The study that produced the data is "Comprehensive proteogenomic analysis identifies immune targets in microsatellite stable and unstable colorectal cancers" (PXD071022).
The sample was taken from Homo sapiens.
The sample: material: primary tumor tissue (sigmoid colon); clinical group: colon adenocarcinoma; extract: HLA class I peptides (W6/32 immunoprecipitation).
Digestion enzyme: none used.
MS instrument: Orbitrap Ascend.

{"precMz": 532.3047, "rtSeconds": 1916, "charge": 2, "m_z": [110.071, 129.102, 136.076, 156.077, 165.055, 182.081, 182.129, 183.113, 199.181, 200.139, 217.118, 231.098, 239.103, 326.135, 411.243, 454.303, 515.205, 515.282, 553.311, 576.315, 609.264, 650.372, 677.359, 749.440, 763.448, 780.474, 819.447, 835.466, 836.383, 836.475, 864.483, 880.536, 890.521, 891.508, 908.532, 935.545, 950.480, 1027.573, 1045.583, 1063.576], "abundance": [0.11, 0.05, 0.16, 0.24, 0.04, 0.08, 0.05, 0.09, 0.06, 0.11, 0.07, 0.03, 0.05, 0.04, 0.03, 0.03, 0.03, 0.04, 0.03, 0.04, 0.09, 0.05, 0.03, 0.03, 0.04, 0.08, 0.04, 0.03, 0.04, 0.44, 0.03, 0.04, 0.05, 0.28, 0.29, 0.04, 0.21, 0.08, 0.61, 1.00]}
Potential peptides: {"QVSVRPLQH": "confident"}
Modified residues: none
Monoisotopic mass: 1062.5934 Da
Mass error: +1.3 ppm
Intensity explained: 38%
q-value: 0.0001
Protein's organism: Homo sapiens
Neutral mass: 1062.595 Da
Residues whose order the peaks leave open: R5-L7
Marked peaks: y_1 at 156.077, y_5 at 650.372, y_6 at 749.440, y_7 at 836.475, y_8 at 935.545, b_7 at 780.474, b_8 at 908.532, y_7-NH3 at 819.447, b_5-NH3 at 553.311, b_7-NH3 at 763.448, b_8-H2O at 890.521, b_8-NH3 at 891.508, a_2 at 200.139, a_8 at 880.536, imm(H) at 110.071